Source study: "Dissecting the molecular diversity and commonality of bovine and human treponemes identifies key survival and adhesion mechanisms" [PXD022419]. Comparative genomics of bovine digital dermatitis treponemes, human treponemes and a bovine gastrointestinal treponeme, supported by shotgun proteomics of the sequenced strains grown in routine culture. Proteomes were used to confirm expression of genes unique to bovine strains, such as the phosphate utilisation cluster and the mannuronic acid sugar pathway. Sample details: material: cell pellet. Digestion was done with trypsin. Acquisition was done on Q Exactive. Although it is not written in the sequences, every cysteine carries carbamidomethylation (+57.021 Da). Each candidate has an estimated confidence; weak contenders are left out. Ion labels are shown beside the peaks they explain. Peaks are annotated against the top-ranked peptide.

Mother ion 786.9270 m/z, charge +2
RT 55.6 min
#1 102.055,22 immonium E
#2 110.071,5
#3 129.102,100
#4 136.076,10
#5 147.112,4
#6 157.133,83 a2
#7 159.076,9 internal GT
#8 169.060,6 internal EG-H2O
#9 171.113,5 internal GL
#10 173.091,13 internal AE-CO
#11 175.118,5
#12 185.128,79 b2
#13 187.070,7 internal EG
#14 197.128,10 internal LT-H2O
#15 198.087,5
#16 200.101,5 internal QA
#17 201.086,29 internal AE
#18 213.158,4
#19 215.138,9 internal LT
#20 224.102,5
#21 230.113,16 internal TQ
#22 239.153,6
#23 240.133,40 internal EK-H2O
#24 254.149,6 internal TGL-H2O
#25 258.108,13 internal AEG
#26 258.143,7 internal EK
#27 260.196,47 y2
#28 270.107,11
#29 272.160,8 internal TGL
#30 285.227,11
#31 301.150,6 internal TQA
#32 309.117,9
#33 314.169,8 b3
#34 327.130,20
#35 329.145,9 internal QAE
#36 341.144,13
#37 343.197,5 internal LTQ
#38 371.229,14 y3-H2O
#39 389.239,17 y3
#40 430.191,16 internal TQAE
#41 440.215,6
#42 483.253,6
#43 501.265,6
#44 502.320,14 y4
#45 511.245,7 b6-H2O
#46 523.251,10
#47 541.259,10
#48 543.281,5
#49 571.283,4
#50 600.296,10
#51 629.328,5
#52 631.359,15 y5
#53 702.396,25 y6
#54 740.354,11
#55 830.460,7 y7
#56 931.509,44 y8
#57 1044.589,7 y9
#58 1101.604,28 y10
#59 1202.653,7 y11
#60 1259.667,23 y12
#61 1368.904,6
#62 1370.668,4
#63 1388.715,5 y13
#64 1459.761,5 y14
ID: IAEGTGLTQAEIEKL (near certain)
Modified residues: none; Intensity explained: 70%; Backbone bonds with an ion: 13 of 14; Neutral mass: 1571.839 Da